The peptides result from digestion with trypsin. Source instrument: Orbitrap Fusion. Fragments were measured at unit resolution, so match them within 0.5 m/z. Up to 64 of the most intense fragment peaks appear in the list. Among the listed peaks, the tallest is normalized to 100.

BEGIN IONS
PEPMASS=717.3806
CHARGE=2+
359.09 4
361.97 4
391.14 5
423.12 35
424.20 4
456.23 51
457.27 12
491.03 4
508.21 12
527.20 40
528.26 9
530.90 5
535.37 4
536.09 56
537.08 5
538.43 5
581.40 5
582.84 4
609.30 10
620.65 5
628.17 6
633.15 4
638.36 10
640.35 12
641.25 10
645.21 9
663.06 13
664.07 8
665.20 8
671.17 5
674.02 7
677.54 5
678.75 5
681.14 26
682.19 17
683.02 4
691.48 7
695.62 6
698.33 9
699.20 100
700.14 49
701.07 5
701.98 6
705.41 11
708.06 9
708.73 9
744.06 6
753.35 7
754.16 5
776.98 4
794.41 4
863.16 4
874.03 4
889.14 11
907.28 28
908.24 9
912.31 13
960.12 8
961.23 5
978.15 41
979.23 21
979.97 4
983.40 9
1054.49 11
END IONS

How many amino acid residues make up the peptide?
Number of residues: 13.

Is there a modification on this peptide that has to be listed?
No, nothing to report.

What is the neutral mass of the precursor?
By the relation M = (m/z − 1.00728) × 2, M is 1432.747 Da.

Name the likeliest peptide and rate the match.
DTYADDLLAPVLK (0.99)

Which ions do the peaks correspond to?
- 456.23: y(4)+
- 527.20: y(5)+
- 423.12: a(4)+
- 907.28: b(8)+
- 681.14: b(6)+
- 663.06: b(6)-H2O+
- 457.27: y(4)+ 13C
- 640.35: y(6)+
- 1054.49: y(10)+
- 609.30: y(11)++
- 908.24: b(8)+ 13C
- 983.40: y(9)+
- 528.26: y(5)+ 13C
- 753.35: y(7)+
- 359.09: y(3)+
- 361.97: b(3)-H2O+

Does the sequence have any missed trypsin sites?
No missed cleavages.

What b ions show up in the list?
b6 and b8.

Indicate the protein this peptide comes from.
acetyl-CoA C-acyltransferase (KP509_30G046000, A0A8T2R3L7), residues 68 to 80 (other genes whose proteins hold it: 2).

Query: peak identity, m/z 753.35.
m/z 753.35 is y(7)+: the last 7 residues (LLAPVLK), charge 1+.